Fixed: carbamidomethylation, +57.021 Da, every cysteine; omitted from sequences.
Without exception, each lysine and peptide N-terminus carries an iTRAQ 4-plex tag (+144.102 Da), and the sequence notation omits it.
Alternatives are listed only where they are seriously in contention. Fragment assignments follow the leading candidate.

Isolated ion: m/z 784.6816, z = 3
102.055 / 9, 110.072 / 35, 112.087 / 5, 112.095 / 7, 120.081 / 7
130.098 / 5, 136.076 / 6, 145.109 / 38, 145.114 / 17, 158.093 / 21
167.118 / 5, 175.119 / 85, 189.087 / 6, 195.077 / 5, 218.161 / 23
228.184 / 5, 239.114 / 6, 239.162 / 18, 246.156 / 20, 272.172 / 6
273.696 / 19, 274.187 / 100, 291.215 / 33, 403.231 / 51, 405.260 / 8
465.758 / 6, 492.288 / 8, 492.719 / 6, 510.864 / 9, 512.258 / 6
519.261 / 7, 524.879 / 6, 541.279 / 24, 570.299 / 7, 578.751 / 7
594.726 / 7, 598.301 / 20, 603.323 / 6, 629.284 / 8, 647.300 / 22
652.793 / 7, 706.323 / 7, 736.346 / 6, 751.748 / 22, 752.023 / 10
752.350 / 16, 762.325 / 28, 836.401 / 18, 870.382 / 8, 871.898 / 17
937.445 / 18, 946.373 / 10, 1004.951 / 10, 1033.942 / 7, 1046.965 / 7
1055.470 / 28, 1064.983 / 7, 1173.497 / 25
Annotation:
y_1+ +R 175.119
y_2+ +V 274.187
y_3+ +E 403.231
y_5+ +ED 647.300
y_6+ +D 762.325
b_1+ +T 246.156
b_3+ +HE 512.258
b_8++ 541.279
b_9++ +N 598.301
y_1-NH3+ 158.093
y_5-H2O+ 629.284
y_8-H3PO4+ 946.373
y_10-H3PO4+ 1173.497
y_15-H3PO4++ 871.898
y_17-H3PO4++ 1004.951
a_1+ 218.161
p-H3PO4+++ 752.023
imm. E 102.055
imm. H 110.072
imm. R-NH3 112.087
cleaved tag 145.109
Putative peptide: THELRQGDNIS[Phospho]DDEDEVR
Match confidence: 99%
Mods: phosphorylation on S11
Molecular formula: C88[13C]3H147N29[15N]O41P
Precursor error: +3.4 ppm
Backbone bonds with an ion: 9 of 17

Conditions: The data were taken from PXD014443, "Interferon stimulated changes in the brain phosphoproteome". The sample comes from Mus musculus. The sample: material: primary astrocytes; extract: singly phosphorylated peptides; fraction: 2. Proteins were digested with trypsin. The experiment used Q Exactive as its mass spectrometer.